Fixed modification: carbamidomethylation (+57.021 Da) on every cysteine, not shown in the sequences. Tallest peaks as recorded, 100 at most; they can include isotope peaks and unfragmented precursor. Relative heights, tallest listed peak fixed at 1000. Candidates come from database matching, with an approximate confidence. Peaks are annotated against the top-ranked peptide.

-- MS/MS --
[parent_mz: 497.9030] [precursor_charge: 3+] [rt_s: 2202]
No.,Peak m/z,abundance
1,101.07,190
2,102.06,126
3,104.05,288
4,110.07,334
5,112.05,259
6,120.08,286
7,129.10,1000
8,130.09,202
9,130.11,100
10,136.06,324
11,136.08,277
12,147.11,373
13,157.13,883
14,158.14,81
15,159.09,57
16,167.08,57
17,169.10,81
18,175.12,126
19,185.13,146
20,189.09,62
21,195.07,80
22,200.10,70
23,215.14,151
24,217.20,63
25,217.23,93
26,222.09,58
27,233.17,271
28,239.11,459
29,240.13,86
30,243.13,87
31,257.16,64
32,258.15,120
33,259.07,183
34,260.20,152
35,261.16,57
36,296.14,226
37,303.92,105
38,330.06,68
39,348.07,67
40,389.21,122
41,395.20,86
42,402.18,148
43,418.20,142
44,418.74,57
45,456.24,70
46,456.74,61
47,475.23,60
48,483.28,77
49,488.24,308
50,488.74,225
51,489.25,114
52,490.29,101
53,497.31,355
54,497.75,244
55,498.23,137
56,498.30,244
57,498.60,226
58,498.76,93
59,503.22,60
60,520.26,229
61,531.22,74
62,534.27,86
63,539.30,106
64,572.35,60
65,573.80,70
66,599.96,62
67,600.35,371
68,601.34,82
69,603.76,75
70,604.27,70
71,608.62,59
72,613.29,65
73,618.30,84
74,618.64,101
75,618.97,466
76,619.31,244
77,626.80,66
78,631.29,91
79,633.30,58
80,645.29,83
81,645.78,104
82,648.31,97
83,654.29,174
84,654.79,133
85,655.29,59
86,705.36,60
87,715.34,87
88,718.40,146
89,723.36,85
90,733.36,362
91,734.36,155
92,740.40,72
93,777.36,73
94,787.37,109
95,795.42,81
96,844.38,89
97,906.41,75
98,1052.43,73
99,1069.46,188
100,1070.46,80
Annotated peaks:
| m/z | ion |
|---|---|
| 147.11 | y1 +K |
| 389.21 | y3 +NQ |
| 520.26 | y4 +M |
| 648.31 | y5 +Q |
| 777.36 | y6 +E |
| 906.41 | y7 +E |
| 1069.46 | y8 +Y |
| 603.76 | y9++ +H |
| 654.29 | y10++ +T |
| 185.13 | b2 +AI |
| 715.34 | b6 |
| 844.38 | b7 +E |
| 129.10 | y1-H2O |
| 130.09 | y1-NH3 |
| 257.16 | y2-H2O |
| 258.15 | y2-NH3 |
| 503.22 | y4-NH3 |
| 631.29 | y5-NH3 |
| 1052.43 | y8-NH3 |
| 645.29 | y10-H2O++ |
| 645.78 | y10-NH3++ |
| 157.13 | a2 |
| 402.18 | THY internal |
| 531.22 | THYE internal |
| 101.07 | imm Q |
| 102.06 | imm E |
| 104.05 | imm M |
| 110.07 | imm H |
| 136.08 | imm Y |
| 130.11 | y1-H2O isotope |
| 158.14 | a2 isotope |
| 604.27 | y9++ isotope |
| 654.79 | y10++ isotope |
| 655.29 | y10++ 2nd isotope |
| 1070.46 | y8 isotope |
Interpretation: AITHYEEQMNQK (99%)
Molecular formula: C63H98N18O22S; Intensity explained: 41%; Bonds covered: 9 of 11; Species: Mus musculus; Order not shown by the fragments: A1-I2, N10-Q11

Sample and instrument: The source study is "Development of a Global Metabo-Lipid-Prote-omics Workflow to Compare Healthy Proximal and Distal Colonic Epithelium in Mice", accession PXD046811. Organism(s): Mus musculus. Sample conditions: genotype: wild type; health: healthy. The enzyme used for digestion was trypsin. Fragmentation was carried out by HCD, with Q Exactive HF-X as the instrument.